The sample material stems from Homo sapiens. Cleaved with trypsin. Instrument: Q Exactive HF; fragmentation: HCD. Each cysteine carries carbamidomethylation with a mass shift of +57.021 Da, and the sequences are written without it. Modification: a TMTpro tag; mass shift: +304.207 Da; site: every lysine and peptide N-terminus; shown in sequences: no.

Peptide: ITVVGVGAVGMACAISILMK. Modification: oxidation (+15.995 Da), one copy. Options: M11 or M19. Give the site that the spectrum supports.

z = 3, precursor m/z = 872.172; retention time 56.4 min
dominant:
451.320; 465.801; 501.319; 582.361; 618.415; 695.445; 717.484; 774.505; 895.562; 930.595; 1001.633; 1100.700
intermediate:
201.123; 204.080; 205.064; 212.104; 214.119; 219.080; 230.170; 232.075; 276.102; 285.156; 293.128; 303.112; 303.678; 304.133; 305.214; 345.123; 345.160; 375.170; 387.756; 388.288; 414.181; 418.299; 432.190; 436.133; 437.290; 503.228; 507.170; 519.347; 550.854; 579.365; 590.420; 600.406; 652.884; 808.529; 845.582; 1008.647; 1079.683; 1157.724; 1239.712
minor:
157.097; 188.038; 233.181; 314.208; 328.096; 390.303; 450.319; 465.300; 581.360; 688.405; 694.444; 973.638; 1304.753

y2 at 582.361, y3 at 695.445 and y5 at 895.562 can be matched with the modification on M11, but not with it on M19. The modification sits at M11, so the peptide is ITVVGVGAVGM(+15.99)ACAISILMK.

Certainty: very strong
Fragment matches:
| m/z | ion |
|---|---|
| 451.320 | y1 |
| 582.361 | y2 |
| 695.445 | y3 |
| 808.529 | y4 |
| 895.562 | y5 |
| 1008.647 | y6 |
| 1079.683 | y7 |
| 1239.712 | y8 |
| 418.299 | b1 |
| 519.347 | b2 |
| 618.415 | b3 |
| 717.484 | b4 |
| 774.505 | b5 |
| 930.595 | b7 |
| 1001.633 | b8 |
| 1100.700 | b9 |
| 1157.724 | b10 |
| 1304.753 | b11 |
| 600.406 | b3-H2O |
| 390.303 | a1 |
| 590.420 | a3 |
| 973.638 | a8 |
| 157.097 | VG internal |
| 201.123 | TV internal |
| 204.080 | AC-CO internal |
| 205.064 | GM(+15.99) internal |
| 214.119 | GVG internal |
| 219.080 | M(+15.99)A internal |
| 232.075 | AC internal |
| 276.102 | GM(+15.99)A internal |
| 285.156 | GVGA internal |
| 303.112 | ACA internal |
| 304.133 | VGM(+15.99) internal |
| 314.208 | ISI internal |
| 345.160 | CAI internal |
| 375.170 | AVGM(+15.99) internal |
| 432.190 | CAIS internal |
| 436.133 | GM(+15.99)AC internal |
| 305.214 | whole tag |